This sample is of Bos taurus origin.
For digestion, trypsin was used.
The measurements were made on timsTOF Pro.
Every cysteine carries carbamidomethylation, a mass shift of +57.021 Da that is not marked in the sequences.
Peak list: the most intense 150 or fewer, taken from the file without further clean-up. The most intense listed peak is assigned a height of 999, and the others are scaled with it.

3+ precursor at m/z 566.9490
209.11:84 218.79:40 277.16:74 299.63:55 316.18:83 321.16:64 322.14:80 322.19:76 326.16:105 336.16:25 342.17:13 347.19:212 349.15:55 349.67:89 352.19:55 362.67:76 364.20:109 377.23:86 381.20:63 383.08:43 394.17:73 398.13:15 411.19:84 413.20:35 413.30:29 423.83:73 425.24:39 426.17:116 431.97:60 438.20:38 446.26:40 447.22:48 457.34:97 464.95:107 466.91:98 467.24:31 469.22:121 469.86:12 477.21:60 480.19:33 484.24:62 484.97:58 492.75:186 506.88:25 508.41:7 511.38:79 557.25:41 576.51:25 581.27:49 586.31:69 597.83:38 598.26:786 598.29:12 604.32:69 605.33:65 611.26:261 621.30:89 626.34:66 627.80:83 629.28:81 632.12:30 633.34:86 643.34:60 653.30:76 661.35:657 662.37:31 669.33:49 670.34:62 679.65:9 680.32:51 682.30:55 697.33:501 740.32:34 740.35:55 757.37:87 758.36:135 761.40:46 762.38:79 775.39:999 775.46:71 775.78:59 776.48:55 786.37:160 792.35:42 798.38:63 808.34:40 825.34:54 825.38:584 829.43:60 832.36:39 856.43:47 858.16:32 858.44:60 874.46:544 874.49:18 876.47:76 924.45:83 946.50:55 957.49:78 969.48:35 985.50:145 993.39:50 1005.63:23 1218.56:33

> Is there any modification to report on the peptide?
Yes. What should be reported: oxidation on M4.

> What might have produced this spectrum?
AHLM[Oxidation]EVQVNGGTVAEK
Conf.: 99%

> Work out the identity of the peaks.
ion	m/z
y8	775.39
b5	598.26
y7	661.35
b7	825.38
y9	874.46
b6	697.33
y3	347.19
y10-H2O++	492.75
y10-NH3	985.50
y8-NH3	758.36
b4	469.22
y8-H2O	757.37
b8	924.45
b3	322.19
y6-H2O	586.31
y6	604.32
y7-H2O	643.34
b5++	299.63
y13-H2O++	680.32
y9-H2O	856.43
b7-CH4SO	761.40
y4	446.26
b7++	413.20
internal-QVN	342.17

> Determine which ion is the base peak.
Peak m/z 775.39 -> y8: the last 8 residues (NGGTVAEK), charge 1+.

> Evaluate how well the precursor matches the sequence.
Since the calculated m/z is 566.9542, the error works out to -9.1 ppm.

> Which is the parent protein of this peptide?
Large ribosomal subunit protein uL3 (RPL3, P39872), residues 178 to 193.